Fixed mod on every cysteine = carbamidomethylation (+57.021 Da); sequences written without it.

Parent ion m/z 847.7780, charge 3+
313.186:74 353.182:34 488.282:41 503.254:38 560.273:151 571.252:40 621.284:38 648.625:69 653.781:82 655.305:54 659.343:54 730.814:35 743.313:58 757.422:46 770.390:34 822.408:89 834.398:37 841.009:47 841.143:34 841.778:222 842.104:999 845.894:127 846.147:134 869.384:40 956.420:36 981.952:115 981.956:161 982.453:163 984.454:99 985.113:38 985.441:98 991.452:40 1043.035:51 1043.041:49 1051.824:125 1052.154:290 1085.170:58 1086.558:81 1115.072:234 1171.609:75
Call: QAIGSEDVIDVRPADLLKPEM[+15.9949]TK (confidence 0.85)
Monoisotopic mass: 2540.3156 Da
Share of listed intensity explained: 44%
Cleavages seen: 7 of 22
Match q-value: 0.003
Source protein: Pyruvate carboxylase subunit B (EDF85_4926, A0A9X8EDC4)
Location: 388-410
Taxon: Pseudomonas putida
Residues whose order the peaks leave open: Q1-A2, E6-D10, V11-D15, L16-K18, P19-K23
Fragment matches: 621.284 = y5, 488.282 = y8²⁺, 757.422 = y13²⁺, 1043.041 = y18²⁺, 1086.558 = y19²⁺, 1115.072 = y20²⁺, 1171.609 = y21²⁺, 313.186 = b3, 353.182 = b4-NH3, 841.778 = precursor-H2O³⁺, 842.104 = precursor-NH3³⁺

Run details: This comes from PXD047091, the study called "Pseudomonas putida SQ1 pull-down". The sample is from Pseudomonas putida. Activity-based protein profiling of sulfoquinovosidase-related enzymes in Pseudomonas putida SQ1 grown on sulfoquinovose. Cell lysates were labelled with activity-based probe 3 or treated with DMSO, then biotinylated proteins were enriched on streptavidin beads and identified by LC-MS/MS, in biological triplicate. The sample: strain: SQ1; material: cell lysate; medium: sulfoquinovose; extract: streptavidin pull-down, on-bead digest. Protease: trypsin. The mass spectrometer was Bruker Daltonics timsTOF series.